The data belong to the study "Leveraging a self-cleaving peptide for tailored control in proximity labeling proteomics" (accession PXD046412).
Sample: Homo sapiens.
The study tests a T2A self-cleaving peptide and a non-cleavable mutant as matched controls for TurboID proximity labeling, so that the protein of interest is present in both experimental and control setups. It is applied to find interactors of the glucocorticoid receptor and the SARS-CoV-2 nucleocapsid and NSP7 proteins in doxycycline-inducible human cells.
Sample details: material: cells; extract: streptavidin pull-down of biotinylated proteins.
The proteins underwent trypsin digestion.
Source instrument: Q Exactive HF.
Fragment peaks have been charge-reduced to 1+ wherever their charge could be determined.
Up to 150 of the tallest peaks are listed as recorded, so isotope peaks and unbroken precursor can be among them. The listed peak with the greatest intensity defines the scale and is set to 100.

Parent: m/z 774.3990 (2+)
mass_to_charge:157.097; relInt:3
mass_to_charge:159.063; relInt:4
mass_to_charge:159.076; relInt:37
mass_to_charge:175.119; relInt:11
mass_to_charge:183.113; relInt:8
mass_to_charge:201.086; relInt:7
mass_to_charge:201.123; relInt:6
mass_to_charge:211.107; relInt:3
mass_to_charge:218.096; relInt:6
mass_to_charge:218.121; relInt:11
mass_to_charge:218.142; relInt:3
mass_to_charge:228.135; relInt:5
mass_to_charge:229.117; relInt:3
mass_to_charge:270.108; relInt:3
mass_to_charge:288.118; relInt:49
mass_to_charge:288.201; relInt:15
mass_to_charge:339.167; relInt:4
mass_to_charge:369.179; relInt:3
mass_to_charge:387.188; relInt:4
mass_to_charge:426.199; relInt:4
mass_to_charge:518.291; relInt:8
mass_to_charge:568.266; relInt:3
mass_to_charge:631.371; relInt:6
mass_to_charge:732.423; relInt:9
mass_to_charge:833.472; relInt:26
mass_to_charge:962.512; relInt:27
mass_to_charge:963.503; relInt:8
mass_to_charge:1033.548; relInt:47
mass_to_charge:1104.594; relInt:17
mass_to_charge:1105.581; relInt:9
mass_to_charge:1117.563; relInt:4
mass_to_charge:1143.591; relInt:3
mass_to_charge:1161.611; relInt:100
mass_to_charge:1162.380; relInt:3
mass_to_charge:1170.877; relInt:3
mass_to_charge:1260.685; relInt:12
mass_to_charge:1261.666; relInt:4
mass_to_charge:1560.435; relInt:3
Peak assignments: 157.097 int VG; 159.076 b2; 175.119 y1; 201.086 int AE; 201.123 int EV-CO; 211.107 int EV-H2O; 228.135 int VGA; 229.117 int EV; 270.108 b3-H2O; 288.118 b3; 288.201 y2; 369.179 b4-H2O; 387.188 b4; 426.199 b5-H2O; 518.291 y4; 568.266 b7-H2O; 631.371 y5; 732.423 y6; 833.472 y7; 962.512 y8; 1033.548 y9; 1104.594 y10; 1143.591 y11-H2O; 1161.611 y11; 1260.685 y12
Shortlist:
1) SAEVGAAETTLTELR 99%
Elemental formula: C64H110N18O26 | Theoretical neutral mass: 1546.7839 Da | Explained intensity: 86% | Protein match: Keratin, type I cytoskeletal 18 (KRT18, P05783) | Position in protein: 286-300 | Residues the ladder does not order: S1-A2, T12-E13